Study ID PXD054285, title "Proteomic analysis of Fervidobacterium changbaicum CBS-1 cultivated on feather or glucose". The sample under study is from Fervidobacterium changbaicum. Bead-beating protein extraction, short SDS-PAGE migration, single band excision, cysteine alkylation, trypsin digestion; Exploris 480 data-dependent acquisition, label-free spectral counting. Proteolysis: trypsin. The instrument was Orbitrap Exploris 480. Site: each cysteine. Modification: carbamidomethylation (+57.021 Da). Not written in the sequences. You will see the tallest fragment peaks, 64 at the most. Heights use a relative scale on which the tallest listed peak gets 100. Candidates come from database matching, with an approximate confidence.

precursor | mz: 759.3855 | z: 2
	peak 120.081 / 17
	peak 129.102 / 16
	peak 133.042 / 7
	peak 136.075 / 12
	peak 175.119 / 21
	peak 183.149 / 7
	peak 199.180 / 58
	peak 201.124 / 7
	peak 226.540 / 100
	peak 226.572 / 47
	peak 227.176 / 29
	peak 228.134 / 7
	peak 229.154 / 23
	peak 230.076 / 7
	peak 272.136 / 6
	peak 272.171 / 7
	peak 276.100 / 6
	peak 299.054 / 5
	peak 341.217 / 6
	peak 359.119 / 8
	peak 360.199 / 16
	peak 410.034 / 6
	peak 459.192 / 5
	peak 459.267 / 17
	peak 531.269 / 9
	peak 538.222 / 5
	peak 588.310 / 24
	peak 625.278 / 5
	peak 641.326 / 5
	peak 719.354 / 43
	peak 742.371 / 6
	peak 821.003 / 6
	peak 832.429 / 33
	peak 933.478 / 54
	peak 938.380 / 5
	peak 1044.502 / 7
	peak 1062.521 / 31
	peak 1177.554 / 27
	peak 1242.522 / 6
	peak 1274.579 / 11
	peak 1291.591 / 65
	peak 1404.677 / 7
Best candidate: ILNDETLMEVANR, very high, 99%
Modified residues: none; Molecular formula: C63H108N18O23S; Error: +0.6 ppm; Matched intensity: 61%; Backbone bonds with an ion: 11 of 12; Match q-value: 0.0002; From protein: Methionine synthase (CBS1_09965, A0AAE5XC30); Species: Fervidobacterium changbaicum; Precursor neutral mass: 1516.756 Da
Interpreted peaks: y1 (175.119), y3 (360.199), y4 (459.267), y5 (588.310), y6 (719.354), y7 (832.429), y8 (933.478), y9 (1062.521), y10 (1177.554), y11 (1291.591), y12 (1404.677), b2 (227.176), b3 (341.217), y2-NH3 (272.136), y9-H2O (1044.502), y11-NH3 (1274.579), a2 (199.180), internal-LN (228.134), internal-ND (230.076), internal-NDE (359.119)